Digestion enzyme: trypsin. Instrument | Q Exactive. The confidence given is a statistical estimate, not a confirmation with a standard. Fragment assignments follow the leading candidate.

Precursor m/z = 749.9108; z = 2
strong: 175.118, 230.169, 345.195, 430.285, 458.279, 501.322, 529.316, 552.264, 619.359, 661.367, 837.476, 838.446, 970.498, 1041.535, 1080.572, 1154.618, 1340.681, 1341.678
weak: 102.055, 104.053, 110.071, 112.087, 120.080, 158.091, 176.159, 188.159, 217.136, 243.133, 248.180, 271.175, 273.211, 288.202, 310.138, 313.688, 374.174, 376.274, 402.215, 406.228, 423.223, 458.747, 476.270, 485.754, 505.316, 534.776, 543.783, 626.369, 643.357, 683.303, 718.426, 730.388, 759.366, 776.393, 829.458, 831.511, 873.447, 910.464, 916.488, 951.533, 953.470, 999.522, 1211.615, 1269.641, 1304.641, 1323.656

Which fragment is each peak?
imm E (102.055) | imm M (104.053) | imm R-NH3 (112.087) | y1-NH3 (158.091) | y1 (175.118) | cleaved tag (230.169) | LE internal (243.133) | y2-NH3 (271.175) | y2 (288.202) | PPD internal (310.138) | b1 (345.195) | LEM internal (374.174) | y3-NH3 (402.215) | PPDL internal (423.223) | a2 (430.285) | b2 (458.279) | y8++ (485.754) | a3 (501.322) | b3 (529.316) | PPDLE internal (552.264) | b4 (626.369) | y5-H2O (643.357) | y5 (661.367) | PPDLEM internal (683.303) | y6-NH3 (759.366) | y6 (776.393) | b6 (838.446) | y7 (873.447) | b7 (951.533) | y8-NH3 (953.470) | y8 (970.498) | y9 (1041.535) | b8 (1080.572) | y10 (1154.618) | b9 (1211.615)

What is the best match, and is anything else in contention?
(+229.16)-DLAPPDLEMLR
Probability: 99%
Alternatives: nothing close

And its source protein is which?
Ku70/Ku80 N-terminal alpha/beta domain-containing protein (NEMVEDRAFT_v1g212595, A7SI23), residues 80 to 90.

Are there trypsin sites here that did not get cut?
There are none.

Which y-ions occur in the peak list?
y1, y2, y5, y6, y7, y8, y9 and y10.